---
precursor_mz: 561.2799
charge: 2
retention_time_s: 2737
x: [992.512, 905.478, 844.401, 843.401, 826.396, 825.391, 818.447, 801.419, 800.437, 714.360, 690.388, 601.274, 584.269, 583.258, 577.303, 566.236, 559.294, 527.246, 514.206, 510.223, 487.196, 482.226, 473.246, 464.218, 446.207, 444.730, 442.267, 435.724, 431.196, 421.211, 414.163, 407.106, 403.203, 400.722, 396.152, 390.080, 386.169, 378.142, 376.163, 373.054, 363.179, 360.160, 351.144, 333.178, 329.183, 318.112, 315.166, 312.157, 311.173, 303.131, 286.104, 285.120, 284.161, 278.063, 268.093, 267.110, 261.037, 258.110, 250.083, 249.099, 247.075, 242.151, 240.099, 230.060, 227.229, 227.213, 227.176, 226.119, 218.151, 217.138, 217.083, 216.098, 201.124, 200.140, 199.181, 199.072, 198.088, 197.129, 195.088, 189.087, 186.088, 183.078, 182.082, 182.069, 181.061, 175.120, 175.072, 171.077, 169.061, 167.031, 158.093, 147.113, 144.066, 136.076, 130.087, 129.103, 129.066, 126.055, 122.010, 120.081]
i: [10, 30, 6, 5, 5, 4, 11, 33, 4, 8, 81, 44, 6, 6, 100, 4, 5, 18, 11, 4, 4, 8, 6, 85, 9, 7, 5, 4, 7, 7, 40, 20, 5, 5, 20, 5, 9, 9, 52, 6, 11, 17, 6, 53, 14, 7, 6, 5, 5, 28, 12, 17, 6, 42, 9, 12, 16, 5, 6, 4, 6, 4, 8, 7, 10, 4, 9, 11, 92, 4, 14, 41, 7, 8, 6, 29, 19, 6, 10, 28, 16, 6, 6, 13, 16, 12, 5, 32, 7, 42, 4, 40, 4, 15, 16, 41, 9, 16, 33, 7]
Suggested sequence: ESSQLLMDAK (0.99)
Mods: none
Formula: C46H80N12O18S
Precursor error: +1.6 ppm
Explained intensity: 59%
Backbone bonds with an ion: 9 of 9
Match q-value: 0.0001
Measured neutral mass: 1120.545 Da
What each peak is: 129.103 [y1-18] | 130.087 [y1-17] | 147.113 [y1] | 175.072 [SS internal] | 189.087 [a2] | 198.088 [SQ-18 internal] | 199.072 [b2-18] | 199.181 [LL-28 internal] | 200.140 [y2-18] | 201.124 [y2-17] | 216.098 [SQ internal] | 217.083 [b2] | 218.151 [y2] | 227.176 [LL internal] | 242.151 [QL internal] | 247.075 [MD internal] | 285.120 [SSQ-18 internal] | 286.104 [b3-18] | 303.131 [SSQ internal] | 311.173 [SQL-18 internal] | 315.166 [y3-18] | 318.112 [MDA internal] | 329.183 [SQL internal] | 333.178 [y3] | 360.160 [LMD internal] | 400.722 [y7-18(2+)] | 414.163 [b4-18] | 431.196 [LMDA internal] | 442.267 [SQLL internal] | 444.730 [y8-17(2+)] | 446.207 [y4-18] | 464.218 [y4] | 473.246 [LLMD internal] | 527.246 [b5-18] | 559.294 [y5-18] | 577.303 [y5] | 690.388 [y6] | 800.437 [y7-18] | 801.419 [y7-17] | 818.447 [y7] | 905.478 [y8] | 992.512 [y9]

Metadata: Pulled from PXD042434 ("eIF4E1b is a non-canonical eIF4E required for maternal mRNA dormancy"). The sample under study is from Danio rerio. Digestion enzyme: trypsin. Fragmentation used: HCD.